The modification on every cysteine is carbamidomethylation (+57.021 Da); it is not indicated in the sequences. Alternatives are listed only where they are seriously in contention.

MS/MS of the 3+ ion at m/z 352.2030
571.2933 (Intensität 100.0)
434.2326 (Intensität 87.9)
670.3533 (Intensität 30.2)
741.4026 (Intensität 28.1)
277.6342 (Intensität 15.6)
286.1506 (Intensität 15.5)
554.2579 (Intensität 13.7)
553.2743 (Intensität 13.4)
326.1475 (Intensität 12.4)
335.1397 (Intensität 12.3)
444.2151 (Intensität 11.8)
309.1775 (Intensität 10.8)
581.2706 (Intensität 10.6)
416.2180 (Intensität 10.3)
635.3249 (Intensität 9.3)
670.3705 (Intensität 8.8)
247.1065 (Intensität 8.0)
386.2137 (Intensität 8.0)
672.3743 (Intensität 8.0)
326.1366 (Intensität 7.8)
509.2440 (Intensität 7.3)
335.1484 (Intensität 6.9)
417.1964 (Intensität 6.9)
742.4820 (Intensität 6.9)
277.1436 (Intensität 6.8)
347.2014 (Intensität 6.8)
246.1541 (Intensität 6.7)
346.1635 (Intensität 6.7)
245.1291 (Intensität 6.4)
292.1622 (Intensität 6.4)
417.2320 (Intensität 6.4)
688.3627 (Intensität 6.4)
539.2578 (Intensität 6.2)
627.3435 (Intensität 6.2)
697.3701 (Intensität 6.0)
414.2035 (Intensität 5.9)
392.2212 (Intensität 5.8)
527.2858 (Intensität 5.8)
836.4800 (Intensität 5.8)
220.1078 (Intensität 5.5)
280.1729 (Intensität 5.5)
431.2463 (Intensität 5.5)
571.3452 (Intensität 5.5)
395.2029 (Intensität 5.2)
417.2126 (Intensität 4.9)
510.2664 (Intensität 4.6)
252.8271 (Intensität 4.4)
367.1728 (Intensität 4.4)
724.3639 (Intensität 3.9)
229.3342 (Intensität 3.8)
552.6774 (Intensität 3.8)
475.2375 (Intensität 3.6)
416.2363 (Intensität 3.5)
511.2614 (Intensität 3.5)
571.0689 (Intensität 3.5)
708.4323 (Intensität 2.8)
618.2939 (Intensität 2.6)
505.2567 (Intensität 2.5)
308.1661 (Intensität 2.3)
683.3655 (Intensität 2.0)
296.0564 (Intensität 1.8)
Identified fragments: y5 571.29; y4 434.23; y7 741.40; y5-NH3^2 277.63; y5^2 286.15; y5-NH3 554.26; y5-H2O 553.27; int. HST 326.15; y4-H2O 416.22; y6 670.37; y5-H2O^2 277.14; y3 347.20; y2 246.15; y8-H2O 836.48; int. AVHS 395.20; y4-NH3 417.21; y7-NH3 724.36
Top candidate: SIIAVHSTAR
Confidence: 99%
Chemical formula: C45H79N15O14
Monoisotopic mass: 1053.5931 Da
Precursor mass error: -5.6 ppm
Matched intensity: 55%
Protein match: Glutamate dehydrogenase/leucine dehydrogenase (CCNA_02164, A0A0H3CBC2)
Species: Caulobacter vibrioides
Precursor neutral mass: 1053.587 Da

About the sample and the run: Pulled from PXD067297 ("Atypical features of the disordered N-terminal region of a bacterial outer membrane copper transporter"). Species sampled: Caulobacter vibrioides NA1000. Sample conditions: strain: NA1000; medium: PYE. Proteolysis was carried out with trypsin. The experiment used timsTOF Pro as its mass spectrometer.